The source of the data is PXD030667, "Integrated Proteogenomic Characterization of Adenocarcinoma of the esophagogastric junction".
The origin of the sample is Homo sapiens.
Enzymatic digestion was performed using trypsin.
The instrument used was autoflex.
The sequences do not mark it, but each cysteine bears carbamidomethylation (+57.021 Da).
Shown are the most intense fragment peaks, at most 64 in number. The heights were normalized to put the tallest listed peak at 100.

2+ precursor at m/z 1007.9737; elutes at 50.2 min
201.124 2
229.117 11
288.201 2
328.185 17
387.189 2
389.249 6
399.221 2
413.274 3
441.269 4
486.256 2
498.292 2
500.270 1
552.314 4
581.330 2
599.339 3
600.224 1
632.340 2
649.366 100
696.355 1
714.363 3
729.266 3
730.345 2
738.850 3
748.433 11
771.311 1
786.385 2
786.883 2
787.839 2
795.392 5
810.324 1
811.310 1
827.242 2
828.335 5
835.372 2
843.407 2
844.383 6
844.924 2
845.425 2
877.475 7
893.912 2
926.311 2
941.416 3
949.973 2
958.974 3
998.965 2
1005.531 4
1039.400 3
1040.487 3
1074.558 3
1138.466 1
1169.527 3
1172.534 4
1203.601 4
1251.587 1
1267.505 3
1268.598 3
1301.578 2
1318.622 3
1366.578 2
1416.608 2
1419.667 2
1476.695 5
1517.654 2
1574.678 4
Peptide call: VEVIGTDES[Phospho]QEVPYTIR
How sure: 99%
Modifications: phosphorylation on S9; Theoretical neutral mass: 2013.9296 Da; Precursor mass error: +1.6 ppm; Bond coverage: 14 of 16; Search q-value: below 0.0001; Source protein: Mucin-5AC (MUC5AC, P98088); Protein positions: 980-996; Measured neutral mass: 2013.933 Da
Fragment assignments: 288.201 -> y2; 389.249 -> y3; 552.314 -> y4; 649.366 -> y5; 748.433 -> y6; 877.475 -> y7; 1005.531 -> y8; 1172.534 -> y9; 1301.578 -> y10; 1416.608 -> y11; 1517.654 -> y12; 1574.678 -> y13; 787.839 -> y13²⁺; 844.383 -> y14²⁺; 893.912 -> y15²⁺; 229.117 -> b2; 328.185 -> b3; 441.269 -> b4; 498.292 -> b5; 599.339 -> b6; 714.363 -> b7; 843.407 -> b8; 1138.466 -> b10; 1267.505 -> b11; 1366.578 -> b12; 632.340 -> y5-NH3; 1074.558 -> y9-H3PO4; 1203.601 -> y10-H3PO4; 1318.622 -> y11-H3PO4; 1419.667 -> y12-H3PO4; 1476.695 -> y13-H3PO4; 738.850 -> y13-H3PO4²⁺; 795.392 -> y14-H3PO4²⁺; 835.372 -> y14-H2O²⁺; 844.924 -> y15-H3PO4²⁺; 581.330 -> b6-H2O; 696.355 -> b7-H2O; 1040.487 -> b10-H3PO4; 1169.527 -> b11-H3PO4; 1268.598 -> b12-H3PO4; 201.124 -> a2; 413.274 -> a4; 958.974 -> p-H3PO4²⁺; 998.965 -> p-H2O²⁺; 387.189 -> int. IGTD; 399.221 -> int. EVIG; 845.425 -> y15-H3PO4²⁺ iso1